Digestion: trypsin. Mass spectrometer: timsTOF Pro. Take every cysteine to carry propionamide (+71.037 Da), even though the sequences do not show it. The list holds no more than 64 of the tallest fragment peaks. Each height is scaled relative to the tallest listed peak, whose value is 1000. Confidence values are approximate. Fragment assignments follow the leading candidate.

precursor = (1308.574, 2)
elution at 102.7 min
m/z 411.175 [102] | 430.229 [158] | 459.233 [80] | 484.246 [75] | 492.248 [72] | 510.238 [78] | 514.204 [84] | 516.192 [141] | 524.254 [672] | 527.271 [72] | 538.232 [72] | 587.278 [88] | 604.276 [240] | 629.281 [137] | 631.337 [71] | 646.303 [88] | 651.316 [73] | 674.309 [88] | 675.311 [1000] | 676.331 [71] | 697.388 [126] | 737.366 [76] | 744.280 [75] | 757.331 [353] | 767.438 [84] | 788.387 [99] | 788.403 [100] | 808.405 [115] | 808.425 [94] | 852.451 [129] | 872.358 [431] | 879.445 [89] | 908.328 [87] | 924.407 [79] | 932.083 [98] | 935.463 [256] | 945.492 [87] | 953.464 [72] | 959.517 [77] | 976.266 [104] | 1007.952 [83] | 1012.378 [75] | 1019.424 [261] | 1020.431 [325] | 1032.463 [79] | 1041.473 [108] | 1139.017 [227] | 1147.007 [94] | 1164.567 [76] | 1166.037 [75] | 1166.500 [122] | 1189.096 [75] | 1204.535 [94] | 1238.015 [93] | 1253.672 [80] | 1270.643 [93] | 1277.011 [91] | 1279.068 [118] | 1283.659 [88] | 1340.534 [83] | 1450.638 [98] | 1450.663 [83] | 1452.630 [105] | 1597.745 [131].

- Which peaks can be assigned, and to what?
  430.23 = y4, 516.19 = b4, 538.23 = internal QDFF, 604.28 = y5, 629.28 = b5, 675.31 = y6, 757.33 = b6, 788.40 = y7, 872.36 = b7, 935.46 = y8, 1019.42 = b8, 1020.43 = b8 isotope, 1166.50 = b9, 1450.66 = y13, 1597.75 = y14

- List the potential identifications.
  {"(pyro)-QVMCLQDFFGDDDIFIACGPEK": "secure"}

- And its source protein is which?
  Serine/threonine-protein kinase DCLK1 (DCLK1, O15075), residues 241 to 262.

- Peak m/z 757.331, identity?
  Ion b6 is the peak at m/z 757.331: the first 6 residues (QVMCLQ), charge 1+.

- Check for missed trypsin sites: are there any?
  It has none.

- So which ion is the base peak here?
  The peak at m/z 675.311 comes from y6, that is, the last 6 residues (ACGPEK), charge 1+.